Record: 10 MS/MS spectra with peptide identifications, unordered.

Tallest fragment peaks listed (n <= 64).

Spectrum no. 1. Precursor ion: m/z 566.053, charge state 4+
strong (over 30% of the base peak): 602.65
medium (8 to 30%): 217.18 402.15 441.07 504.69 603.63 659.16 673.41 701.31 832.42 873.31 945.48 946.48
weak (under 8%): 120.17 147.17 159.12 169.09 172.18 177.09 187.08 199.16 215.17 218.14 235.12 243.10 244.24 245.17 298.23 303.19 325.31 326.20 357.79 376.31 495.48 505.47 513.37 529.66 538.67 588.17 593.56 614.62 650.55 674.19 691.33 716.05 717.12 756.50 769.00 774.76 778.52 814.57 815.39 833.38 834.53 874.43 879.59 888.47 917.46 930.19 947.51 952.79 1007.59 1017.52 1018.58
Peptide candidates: {"MIPC[+125.0477]DFLIPVQTQHPIRK": 0.90}
Organism: Homo sapiens
Fragment ions: 120.17: imm F, 147.17: y1, 217.18: a2, 245.17: b2, 303.19: y2, 402.15: y10+++, 504.69: y8++, 513.37: y4, 602.65: y10++, 650.55: y5, 659.16: y11++, 673.41: y16+++, 778.52: y6, 832.42: b6, 833.38: b6 isotope, 879.59: y7, 945.48: b7, 946.48: b7 isotope, 1007.59: y8

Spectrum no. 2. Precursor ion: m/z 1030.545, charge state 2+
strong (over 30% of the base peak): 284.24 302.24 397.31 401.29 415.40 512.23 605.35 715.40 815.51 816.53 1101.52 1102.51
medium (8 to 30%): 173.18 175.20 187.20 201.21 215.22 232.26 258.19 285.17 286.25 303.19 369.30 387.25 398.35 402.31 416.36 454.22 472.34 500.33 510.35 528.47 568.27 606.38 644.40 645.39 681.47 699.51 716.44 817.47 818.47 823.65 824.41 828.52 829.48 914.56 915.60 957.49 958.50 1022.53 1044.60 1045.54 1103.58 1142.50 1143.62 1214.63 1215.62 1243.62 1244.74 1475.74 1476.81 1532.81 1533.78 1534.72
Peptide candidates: {"SITIIGGGFLGSELAC[+125.0477]ALGR": 0.90}
Organism: Homo sapiens
Fragment ions: 173.18: a2, 175.20: y1, 201.21: b2, 215.22: y2-NH3, 232.26: y2, 284.24: b3-H2O, 302.24: b3, 387.25: a4, 397.31: b4-H2O, 415.40: b4, 416.36: y4, 500.33: a5, 510.35: b5-H2O, 528.47: b5, 644.40: y5, 645.39: y5 isotope, 681.47: b8-H2O, 699.51: b8, 715.40: y6, 716.44: y6 isotope, 823.65: y16++, 828.52: y7 or b9-H2O, 957.49: y8, 1044.60: y9, 1045.54: y9 isotope, 1101.52: y10, 1102.51: y10 isotope, 1214.63: y11 or b13-H2O, 1475.74: y14, 1532.81: y15, 1533.78: y15 isotope

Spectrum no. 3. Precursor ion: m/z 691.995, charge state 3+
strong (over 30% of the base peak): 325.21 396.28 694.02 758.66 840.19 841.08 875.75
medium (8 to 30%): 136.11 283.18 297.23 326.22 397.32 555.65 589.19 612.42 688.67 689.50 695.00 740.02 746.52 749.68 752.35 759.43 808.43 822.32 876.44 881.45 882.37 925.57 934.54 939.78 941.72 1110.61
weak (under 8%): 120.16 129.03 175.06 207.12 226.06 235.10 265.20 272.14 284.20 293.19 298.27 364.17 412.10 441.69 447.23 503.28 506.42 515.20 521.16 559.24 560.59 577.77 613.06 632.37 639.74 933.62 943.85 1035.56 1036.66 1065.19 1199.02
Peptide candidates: {"[-17.0265]-QNVAYEYLC[+125.0477]HLEEAKR": 0.90}
Organism: Homo sapiens
Fragment ions: 136.11: imm Y, 175.06: y1, 226.06: b2, 297.23: a3, 325.21: b3, 396.28: b4, 397.32: b4 isotope, 441.69: y7++, 503.28: y4, 555.65: y8++, 559.24: b5, 612.42: y9++, 632.37: y5, 694.02: y10++, 749.68: y11-H2O++, 758.66: y11++, 840.19: y12++, 875.75: y13++, 882.37: y7, 941.72: b15-H2O++, 1110.61: y8

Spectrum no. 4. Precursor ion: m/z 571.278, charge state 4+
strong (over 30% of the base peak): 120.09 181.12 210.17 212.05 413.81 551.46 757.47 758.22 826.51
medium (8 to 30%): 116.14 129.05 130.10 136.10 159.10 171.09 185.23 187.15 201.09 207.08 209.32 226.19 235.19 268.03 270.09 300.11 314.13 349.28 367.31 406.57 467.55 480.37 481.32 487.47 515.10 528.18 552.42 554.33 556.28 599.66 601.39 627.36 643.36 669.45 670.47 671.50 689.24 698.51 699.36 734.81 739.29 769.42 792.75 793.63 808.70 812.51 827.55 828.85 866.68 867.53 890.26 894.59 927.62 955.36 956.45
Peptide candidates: {"RPLLAFAC[+125.0477]DDKDGKYDSSR": 0.90}
Organism: Homo sapiens
Fragment ions: 120.09: imm F, 136.10: imm Y, 226.19: a2, 349.28: y3, 367.31: b3, 480.37: b4, 551.46: b5, 552.42: b5 isotope, 627.36: y5, 643.36: y11++, 669.45: b11-H2O++, 698.51: b6, 757.47: y12++, 812.51: y7, 866.68: y14++, 927.62: y8

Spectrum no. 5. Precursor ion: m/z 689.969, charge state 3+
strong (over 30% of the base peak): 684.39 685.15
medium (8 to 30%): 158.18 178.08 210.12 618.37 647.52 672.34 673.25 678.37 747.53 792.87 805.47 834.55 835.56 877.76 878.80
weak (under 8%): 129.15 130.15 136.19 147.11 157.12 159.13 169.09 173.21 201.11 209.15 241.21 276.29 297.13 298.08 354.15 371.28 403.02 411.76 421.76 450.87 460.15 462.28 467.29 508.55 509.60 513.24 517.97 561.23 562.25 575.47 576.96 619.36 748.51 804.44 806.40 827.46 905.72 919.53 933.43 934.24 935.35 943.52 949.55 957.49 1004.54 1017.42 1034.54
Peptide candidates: {"[-17.0265]-QLHQSC[+125.0477]QTDDGEDDLKK": 0.90}
Organism: Homo sapiens
Fragment ions: 129.15: y1-H2O, 147.11: y1, 371.28: y3-NH3, 467.29: b7++, 618.37: y5, 684.39: parent-H2O+++, 747.53: y6, 748.51: y6 isotope, 804.44: y7, 805.47: b6, 806.40: b6 isotope, 919.53: y8, 933.43: b7

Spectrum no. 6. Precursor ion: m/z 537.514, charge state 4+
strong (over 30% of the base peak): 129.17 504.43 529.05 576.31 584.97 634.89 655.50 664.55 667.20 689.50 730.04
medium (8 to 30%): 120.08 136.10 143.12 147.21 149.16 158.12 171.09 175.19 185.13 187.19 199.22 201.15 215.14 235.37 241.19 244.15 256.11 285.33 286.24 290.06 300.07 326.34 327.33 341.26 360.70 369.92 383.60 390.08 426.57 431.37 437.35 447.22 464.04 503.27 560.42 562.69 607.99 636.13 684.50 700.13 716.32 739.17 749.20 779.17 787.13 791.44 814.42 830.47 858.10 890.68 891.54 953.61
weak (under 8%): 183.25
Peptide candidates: {"RGQTC[+125.0477]VVHYTGMLEDGKK": 0.90}
Organism: Homo sapiens
Fragment ions: 129.17: a1 or y1-H2O, 136.10: imm Y, 147.21: y1, 447.22: y4, 576.31: y5, 655.50: b11-H2O++, 664.55: b11++ or y17+++, 689.50: y6, 730.04: b12++, 739.17: y13++

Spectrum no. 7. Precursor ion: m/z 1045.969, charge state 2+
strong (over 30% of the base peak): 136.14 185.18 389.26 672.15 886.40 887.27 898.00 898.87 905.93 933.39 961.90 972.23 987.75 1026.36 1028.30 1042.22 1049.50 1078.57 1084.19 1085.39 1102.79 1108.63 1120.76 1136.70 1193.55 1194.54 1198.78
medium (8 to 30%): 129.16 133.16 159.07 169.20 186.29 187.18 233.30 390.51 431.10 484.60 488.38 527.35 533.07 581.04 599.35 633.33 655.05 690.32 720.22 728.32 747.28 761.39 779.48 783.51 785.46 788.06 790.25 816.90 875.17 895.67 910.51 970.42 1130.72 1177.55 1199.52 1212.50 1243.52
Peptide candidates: {"LDQEDALLGSYPVDDGC[+125.0477]R": 0.90}
Organism: Homo sapiens
Fragment ions: 136.14: imm Y, 672.15: b6, 690.32: y5, 785.46: b7, 886.40: y7, 887.27: y7 isotope, 1049.50: y8, 1136.70: y9, 1193.55: y10, 1194.54: y10 isotope

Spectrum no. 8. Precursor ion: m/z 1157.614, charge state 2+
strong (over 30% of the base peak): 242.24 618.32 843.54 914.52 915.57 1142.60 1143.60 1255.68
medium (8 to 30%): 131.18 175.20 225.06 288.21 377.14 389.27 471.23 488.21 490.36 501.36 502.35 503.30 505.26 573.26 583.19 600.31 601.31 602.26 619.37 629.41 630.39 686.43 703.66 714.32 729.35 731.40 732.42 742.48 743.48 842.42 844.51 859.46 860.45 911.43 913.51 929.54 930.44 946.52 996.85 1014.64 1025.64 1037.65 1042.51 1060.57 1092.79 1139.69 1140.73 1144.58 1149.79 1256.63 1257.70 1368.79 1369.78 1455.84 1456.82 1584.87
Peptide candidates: {"IQFNDLQSLLC[+125.0477]ATLQNVLR": 0.90}
Organism: Homo sapiens
Fragment ions: 175.20: y1, 225.06: b2-NH3, 242.24: b2, 288.21: y2, 389.27: b3, 501.36: y4, 502.35: y4 isotope, 503.30: b4, 600.31: b5-H2O, 601.31: b5-NH3, 618.32: b5, 619.37: b5 isotope, 629.41: y5, 630.39: y5 isotope, 714.32: b6-NH3, 731.40: b6, 732.42: b6 isotope, 742.48: y6, 842.42: b7-NH3, 843.54: y7, 844.51: y7 isotope, 859.46: b7, 860.45: b7 isotope, 914.52: y8, 915.57: y8 isotope, 929.54: b8-NH3, 930.44: b8-NH3 isotope, 946.52: b8, 1042.51: b9-NH3, 1142.60: y9, 1143.60: y9 isotope, 1255.68: y10, 1256.63: y10 isotope, 1368.79: y11, 1369.78: y11 isotope, 1455.84: y12

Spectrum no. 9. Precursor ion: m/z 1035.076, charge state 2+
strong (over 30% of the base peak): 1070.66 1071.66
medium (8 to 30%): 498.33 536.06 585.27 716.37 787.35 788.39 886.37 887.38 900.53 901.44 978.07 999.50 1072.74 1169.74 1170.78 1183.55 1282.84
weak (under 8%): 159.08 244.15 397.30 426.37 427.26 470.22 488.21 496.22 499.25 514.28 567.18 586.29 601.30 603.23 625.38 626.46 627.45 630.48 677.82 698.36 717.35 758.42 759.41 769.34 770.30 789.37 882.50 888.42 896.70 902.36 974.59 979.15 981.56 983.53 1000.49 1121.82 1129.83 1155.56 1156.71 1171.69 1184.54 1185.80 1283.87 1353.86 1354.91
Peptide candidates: {"DC[+125.0477]TSALALVPFSIKPLLR": 0.90}
Organism: Homo sapiens
Fragment ions: 498.33: y4, 499.25: y4 isotope, 514.28: b4-H2O, 536.06: y9++, 585.27: b5-H2O, 586.29: b5-H2O isotope, 603.23: b5, 626.46: y5, 698.36: b6-H2O, 716.37: b6, 717.35: b6 isotope, 769.34: b7-H2O, 787.35: b7, 788.39: b7 isotope, 882.50: b8-H2O, 900.53: b8, 901.44: b8 isotope, 981.56: b9-H2O, 999.50: b9, 1000.49: b9 isotope, 1070.66: y9, 1071.66: y9 isotope, 1169.74: y10, 1170.78: y10 isotope, 1282.84: y11, 1283.87: y11 isotope, 1353.86: y12, 1354.91: y12 isotope

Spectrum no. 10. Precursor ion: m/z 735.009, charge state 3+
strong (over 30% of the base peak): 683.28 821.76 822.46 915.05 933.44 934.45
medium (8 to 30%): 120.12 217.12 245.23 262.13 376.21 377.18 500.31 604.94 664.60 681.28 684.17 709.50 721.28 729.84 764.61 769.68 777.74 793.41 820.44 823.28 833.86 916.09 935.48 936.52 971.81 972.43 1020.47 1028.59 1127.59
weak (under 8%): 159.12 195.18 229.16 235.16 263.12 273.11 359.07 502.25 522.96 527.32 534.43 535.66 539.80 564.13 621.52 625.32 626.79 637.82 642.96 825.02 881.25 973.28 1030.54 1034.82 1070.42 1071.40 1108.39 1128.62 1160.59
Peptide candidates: {"FNNWGGSLSLGHPFGATGC[+125.0477]R": 0.90}
Organism: Homo sapiens
Fragment ions: 120.12: imm F, 159.12: imm W, 245.23: b2-NH3, 262.13: b2, 359.07: b3-NH3, 376.21: b3, 564.13: y10++, 626.79: b12-H2O++, 664.60: y12++, 721.28: y13++, 764.61: y14++, 821.76: y16++ or b16++, 933.44: y8, 971.81: y18++, 1028.59: y19++, 1070.42: y9, 1127.59: y10, 1128.62: y10 isotope

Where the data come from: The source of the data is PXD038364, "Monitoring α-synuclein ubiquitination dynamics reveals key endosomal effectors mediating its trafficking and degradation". Species: Homo sapiens. Peptides were generated by digestion with trypsin. MS2 resolution: low (0.5 m/z tolerance).